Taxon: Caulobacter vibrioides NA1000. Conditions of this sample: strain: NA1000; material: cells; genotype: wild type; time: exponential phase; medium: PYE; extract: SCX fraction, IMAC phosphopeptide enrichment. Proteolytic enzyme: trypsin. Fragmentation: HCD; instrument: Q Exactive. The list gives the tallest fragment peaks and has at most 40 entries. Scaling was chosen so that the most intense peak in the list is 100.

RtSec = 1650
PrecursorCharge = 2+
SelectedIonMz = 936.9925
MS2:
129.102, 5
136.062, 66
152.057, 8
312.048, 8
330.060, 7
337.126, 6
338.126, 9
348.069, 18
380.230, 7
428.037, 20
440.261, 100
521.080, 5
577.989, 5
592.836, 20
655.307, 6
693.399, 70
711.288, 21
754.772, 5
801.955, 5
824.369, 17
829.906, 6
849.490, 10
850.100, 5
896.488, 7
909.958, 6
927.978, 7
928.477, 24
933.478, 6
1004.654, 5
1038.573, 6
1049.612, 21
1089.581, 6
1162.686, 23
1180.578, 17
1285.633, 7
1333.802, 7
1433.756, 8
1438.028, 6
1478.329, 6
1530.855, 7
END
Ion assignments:
440.26 → y4
693.40 → y7 +PGV
849.49 → y9 +GV
1049.61 → y11 +LS
1162.69 → y12 +L
337.13 → b3 +[Formyl]-HNG
711.29 → b7
824.37 → b8 +L
1180.58 → b12
927.98 → prec-H2O 2+
928.48 → prec-NH3 2+
Sequences that fit:
1) [Formyl]-HNGGM[Oxidation]GLLLSGVPGVPPAR, probability 40%